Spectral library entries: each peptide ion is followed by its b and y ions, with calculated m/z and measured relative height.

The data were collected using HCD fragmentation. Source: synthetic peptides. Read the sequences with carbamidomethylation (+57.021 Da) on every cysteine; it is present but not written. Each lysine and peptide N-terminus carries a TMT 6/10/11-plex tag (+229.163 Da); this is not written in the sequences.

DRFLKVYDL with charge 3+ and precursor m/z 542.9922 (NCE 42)
132.1019 54 y1
247.1288 54 y2
251.1528 100 b2²⁺
324.6870 17 b3²⁺
345.1971 75 b1
381.2290 17 b4²⁺
410.1922 8 y3
501.2982 17 b2
559.8580 38 b5²⁺
609.3922 17 b6²⁺
641.8896 33 y8²⁺
648.3667 8 b3
690.9238 8 b7²⁺
748.4373 8 b8²⁺
761.4507 58 b4
866.5185 17 y5
979.6025 8 y6
1126.6710 12 y7

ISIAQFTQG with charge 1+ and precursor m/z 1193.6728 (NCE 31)
204.0979 7 y2
305.1456 7 y3
343.2543 79 b1
430.2863 98 b2
543.3704 84 b3
614.4075 100 b4
742.4661 93 b5
889.5345 34 b6
990.5822 13 b7

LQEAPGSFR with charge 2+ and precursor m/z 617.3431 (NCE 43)
175.1190 77 y1
322.1874 11 y2
343.2543 58 b1
409.2194 5 y3
466.2408 8 y4
471.3128 51 b2
563.2936 50 y5
600.3555 100 b3
634.3307 62 y6
671.3926 70 b4
763.3734 15 y7
825.4668 15 b6
891.4319 29 y8
912.4988 16 b7

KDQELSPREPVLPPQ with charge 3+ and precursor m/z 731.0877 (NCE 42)
147.0764 23 y1
244.1292 100 y2
294.2177 4 b1²⁺
341.1819 58 y3
351.7312 28 b2²⁺
415.7604 4 b3²⁺
454.2660 1 y4
480.2817 12 b4²⁺
536.8238 7 b5²⁺
580.3398 21 b6²⁺
587.4281 6 b1
628.8661 2 b7²⁺
650.3872 1 y6
702.4550 13 b2
706.9167 7 b8²⁺
771.4380 7 b9²⁺
819.9644 8 b10²⁺
830.5136 1 b3
869.4986 16 b11²⁺
926.0406 4 b12²⁺
959.5562 6 b4
1072.6403 3 b5
1119.6157 1 y10
1159.6724 4 b6

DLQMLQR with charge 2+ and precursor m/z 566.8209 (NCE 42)
175.1190 61 y1
303.1775 7 y2
345.1971 42 b1
416.2616 5 y3
458.2812 31 b2
547.3021 6 y4
586.3398 100 b3
675.3607 5 y5
717.3802 53 b4
788.4447 48 y6
830.4644 12 b5